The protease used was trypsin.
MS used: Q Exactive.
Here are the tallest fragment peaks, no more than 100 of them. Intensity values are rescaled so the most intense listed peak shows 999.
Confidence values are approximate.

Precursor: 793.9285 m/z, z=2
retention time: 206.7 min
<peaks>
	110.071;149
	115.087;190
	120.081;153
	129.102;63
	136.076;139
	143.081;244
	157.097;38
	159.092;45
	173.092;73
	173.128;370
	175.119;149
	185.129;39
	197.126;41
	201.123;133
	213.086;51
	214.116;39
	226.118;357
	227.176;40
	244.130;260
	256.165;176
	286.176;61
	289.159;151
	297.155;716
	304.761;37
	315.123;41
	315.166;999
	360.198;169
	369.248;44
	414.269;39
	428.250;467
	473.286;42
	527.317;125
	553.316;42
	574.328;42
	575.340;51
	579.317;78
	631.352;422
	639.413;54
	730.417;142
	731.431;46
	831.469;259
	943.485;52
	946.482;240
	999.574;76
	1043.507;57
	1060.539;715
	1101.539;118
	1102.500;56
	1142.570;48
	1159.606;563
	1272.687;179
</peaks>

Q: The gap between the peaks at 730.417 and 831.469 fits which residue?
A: Spacing 101.052 -> threonine (T), residue mass 101.048.

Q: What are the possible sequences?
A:
* [+43.0058]-VTALVNDTVGTLAGGR	0.90

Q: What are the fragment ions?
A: a1 115.09, VG-CO internal 129.10, b1 143.08, VG internal 157.10, TA internal 173.09, TV-CO internal 173.13, y1 175.12, AL internal 185.13, TV internal 201.12, VN internal 214.12, b2-H2O 226.12, b2 244.13, TAL internal 286.18, y3 289.16, b3-H2O 297.16, b3 315.17, y4 360.20, b4 428.25, y5 473.29, b5 527.32, y6 574.33, y7 631.35, y8 730.42, y9 831.47, y11-NH3 1043.51, y11 1060.54, y12-NH3 1142.57, y12 1159.61, y13 1272.69

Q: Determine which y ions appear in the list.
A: y1, y3, y4, y5, y6, y7, y8, y9, y11, y12 and y13.